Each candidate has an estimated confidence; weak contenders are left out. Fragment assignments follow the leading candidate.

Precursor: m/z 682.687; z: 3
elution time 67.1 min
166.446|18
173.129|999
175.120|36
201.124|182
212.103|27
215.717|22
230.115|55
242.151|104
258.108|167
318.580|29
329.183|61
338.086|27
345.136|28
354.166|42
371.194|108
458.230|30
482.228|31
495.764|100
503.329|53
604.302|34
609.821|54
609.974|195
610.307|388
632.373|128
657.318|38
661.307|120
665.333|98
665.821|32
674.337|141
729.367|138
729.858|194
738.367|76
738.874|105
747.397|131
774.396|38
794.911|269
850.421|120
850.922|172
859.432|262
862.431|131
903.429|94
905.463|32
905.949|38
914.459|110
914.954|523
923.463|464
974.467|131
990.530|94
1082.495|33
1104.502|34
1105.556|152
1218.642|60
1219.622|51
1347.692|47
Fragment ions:
ion	m/z
y4+	503.33
y5+ +E	632.37
y6+ +D	747.40
y7+ +D	862.43
y8+ +K	990.53
y8++	495.76
y9+ +D	1105.56
y10+ +L	1218.64
y10++	609.82
y11+ +E	1347.69
y11++	674.34
y12++ +Q	738.37
y13++ +I	794.91
y14++ +E	859.43
y15++ +Q	923.46
b2+ +SI	201.12
b3+ +Q	329.18
b4+ +E	458.23
y11-H2O++	665.33
y11-NH3++	665.82
y12-H2O++	729.37
y12-NH3++	729.86
y14-H2O++	850.42
y14-NH3++	850.92
y15-H2O++	914.46
y15-NH3++	914.95
a2+	173.13
internal QE-CO	230.12
internal IQ	242.15
internal QE	258.11
internal IQE	371.19
y12++ iso1	738.87
Candidate sequences: {"SIQEIQELDKDDESLRK": "99%"}
Monoisotopic mass: 2045.0277 Da
Intensity explained: 78%
Bonds covered: 12 of 16
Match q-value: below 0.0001
Species: Mus musculus
Precursor neutral mass: 2045.039 Da
Order taken from the database: S1-I2, S14-K17

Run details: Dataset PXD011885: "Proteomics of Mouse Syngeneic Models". The sample was prepared from Mus musculus. The protease here was trypsin. Instrument: Q Exactive, HCD.